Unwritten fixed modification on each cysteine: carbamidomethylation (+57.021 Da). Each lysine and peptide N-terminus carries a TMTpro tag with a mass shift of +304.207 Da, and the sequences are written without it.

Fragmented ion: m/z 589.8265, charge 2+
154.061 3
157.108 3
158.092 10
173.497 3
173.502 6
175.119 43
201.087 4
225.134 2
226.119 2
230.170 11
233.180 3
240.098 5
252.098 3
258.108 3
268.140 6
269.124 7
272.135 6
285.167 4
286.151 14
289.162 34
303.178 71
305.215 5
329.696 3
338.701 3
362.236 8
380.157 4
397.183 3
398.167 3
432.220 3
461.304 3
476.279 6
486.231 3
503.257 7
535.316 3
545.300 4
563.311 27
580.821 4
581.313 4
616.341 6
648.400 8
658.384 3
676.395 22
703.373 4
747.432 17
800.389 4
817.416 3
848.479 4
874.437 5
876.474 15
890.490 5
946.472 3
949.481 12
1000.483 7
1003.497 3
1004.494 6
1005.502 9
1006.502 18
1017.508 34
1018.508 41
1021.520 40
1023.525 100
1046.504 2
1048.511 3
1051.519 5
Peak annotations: 175.12 [y1] | 303.18 [y2] | 432.22 [y3] | 503.26 [y4] | 616.34 [y5] | 703.37 [y6] | 817.42 [y7] | 362.24 [b1] | 476.28 [b2] | 563.31 [b3] | 676.40 [b4] | 747.43 [b5] | 876.47 [b6] | 157.11 [y1-18] | 158.09 [y1-17] | 285.17 [y2-18] | 286.15 [y2-17] | 486.23 [y4-17] | 800.39 [y7-17] | 545.30 [b3-18] | 658.38 [b4-18] | 535.32 [a3] | 648.40 [a4] | 848.48 [a6] | 580.82 [precursor-18^2+] | 581.31 [precursor-17^2+] | 305.22 [cleaved tag]
Top hit: GNSLAEQR (confidence 99%)
Molecular formula: C42[13C]7H84N14[15N]2O17
Theoretical neutral mass: 1177.6376 Da
Precursor mass error: +0.7 ppm
Precursor neutral mass: 1177.638 Da

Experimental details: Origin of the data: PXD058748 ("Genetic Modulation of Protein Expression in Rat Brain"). Taxon: Rattus norvegicus. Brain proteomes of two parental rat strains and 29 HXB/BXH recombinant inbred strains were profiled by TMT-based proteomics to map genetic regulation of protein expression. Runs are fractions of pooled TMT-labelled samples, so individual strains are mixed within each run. Sample conditions: material: whole brain. Proteolysis was carried out with trypsin. Mass spectrometer: Orbitrap Fusion. Fragmentation method: HCD.